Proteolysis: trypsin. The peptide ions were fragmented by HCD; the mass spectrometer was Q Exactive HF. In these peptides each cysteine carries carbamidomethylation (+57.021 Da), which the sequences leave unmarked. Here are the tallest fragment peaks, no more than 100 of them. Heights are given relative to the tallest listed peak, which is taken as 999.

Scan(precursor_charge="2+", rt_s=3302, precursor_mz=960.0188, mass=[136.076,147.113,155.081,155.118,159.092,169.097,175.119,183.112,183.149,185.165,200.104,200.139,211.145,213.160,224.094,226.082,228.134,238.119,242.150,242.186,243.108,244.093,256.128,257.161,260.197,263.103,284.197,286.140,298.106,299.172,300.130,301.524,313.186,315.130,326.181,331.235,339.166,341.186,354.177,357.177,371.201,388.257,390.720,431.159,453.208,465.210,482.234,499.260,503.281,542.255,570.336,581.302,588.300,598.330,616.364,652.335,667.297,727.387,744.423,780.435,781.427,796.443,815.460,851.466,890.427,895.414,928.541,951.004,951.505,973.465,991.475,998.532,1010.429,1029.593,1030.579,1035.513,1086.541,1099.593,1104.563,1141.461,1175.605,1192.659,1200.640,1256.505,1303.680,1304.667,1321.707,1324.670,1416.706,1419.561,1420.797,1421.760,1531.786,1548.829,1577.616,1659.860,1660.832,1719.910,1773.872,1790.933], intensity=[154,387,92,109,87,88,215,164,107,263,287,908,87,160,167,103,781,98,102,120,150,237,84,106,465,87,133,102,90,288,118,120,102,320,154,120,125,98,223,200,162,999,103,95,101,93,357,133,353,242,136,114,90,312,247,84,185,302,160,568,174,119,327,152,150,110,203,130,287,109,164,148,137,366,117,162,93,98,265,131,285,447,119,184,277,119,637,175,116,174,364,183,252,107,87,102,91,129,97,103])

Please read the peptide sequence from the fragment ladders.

Precursor m/z 960.0188 at 2+ works out to 1918.023 Da neutral mass.

Starting from water plus a proton (19.018), the y series reads from the C-terminus:
y1 147.113: +128.095 = K
y2 260.197: +113.084 = L/I
y3 331.235: +71.038 = A
y4 388.257: +57.022 = G
y5 503.281: +115.024 = D
y6 616.364: +113.083 = L/I
y7 744.423: +128.059 = Q
y8 815.460: +71.037 = A
y9 928.541: +113.081 = L/I
y10 1029.593: +101.052 = T
y11 1192.659: +163.066 = Y
y12 1321.707: +129.048 = E
y14 1548.829: +227.122 = a gap that fits A + R, or L/I + N, or Q + V (order open)
y16 1719.910: +171.081 = a gap that fits G + N (order open)
y17 1790.933: +71.023 = A
Last y ion to MH+: 128.10 = K

Series: b; read from: N-terminus; start: a proton (1.007):
b2 200.139: +199.132 = a gap that fits A + K (order open)
b3 257.161: +57.022 = G
b4 371.201: +114.040 = N
b5 499.260: +128.059 = Q
b6 598.330: +99.070 = V
b7 727.387: +129.057 = E
b? 1104.563: +377.176 = a stretch of undetermined residues
b? 1175.605: +71.042 = A
b? 1303.680: +128.075 = Q
b? 1531.786: +228.106 = a gap that fits D + L/I, or E + V, or M + P (order open)
b? 1659.860: +128.074 = a gap that fits Q, or A + G (order open)
MH+ less water exceeds the last b ion by 241.16, corresponding to a gap that fits K + L/I, or L/I + Q (order open)

Matched to KAGNQVEYTLAQLDGALK, 1918.016 Da calc. The steps do not tell L from I, so the letters chosen there are not shown by the ladders.

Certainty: 0.99
Ion assignments: y1 at 147.113; y2 at 260.197; y3 at 331.235; y4 at 388.257; y5 at 503.281; y6 at 616.364; y7 at 744.423; y8 at 815.460; y9 at 928.541; y10 at 1029.593; y11 at 1192.659; y12 at 1321.707; y14 at 1548.829; y16 at 1719.910; y17 at 1790.933; b2 at 200.139; b3 at 257.161; b4 at 371.201; b5 at 499.260; b6 at 598.330; b7 at 727.387; b8 at 890.427; b9 at 991.475; b10 at 1104.563; b11 at 1175.605; b11++ at 588.300; b12 at 1303.680; b12++ at 652.335; b14 at 1531.786; b16 at 1659.860; y2-H2O at 242.186; y12-NH3 at 1304.667; y17-NH3 at 1773.872; b2-NH3 at 183.112; b4-NH3 at 354.177; b5-NH3 at 482.234; b6-NH3 at 581.302; b9-H2O at 973.465; b10-H2O at 1086.541; a6 at 570.336; prec-H2O++ at 951.004; prec-NH3++ at 951.505; internal AQ at 200.104; internal QV at 228.134; internal QL at 242.150; internal NQ at 243.108; internal DGA at 244.093; internal LDG at 286.140; internal GNQ at 300.130; internal LAQ at 313.186; internal QVE-H2O at 339.166; internal QVE at 357.177; Imm-Y at 136.076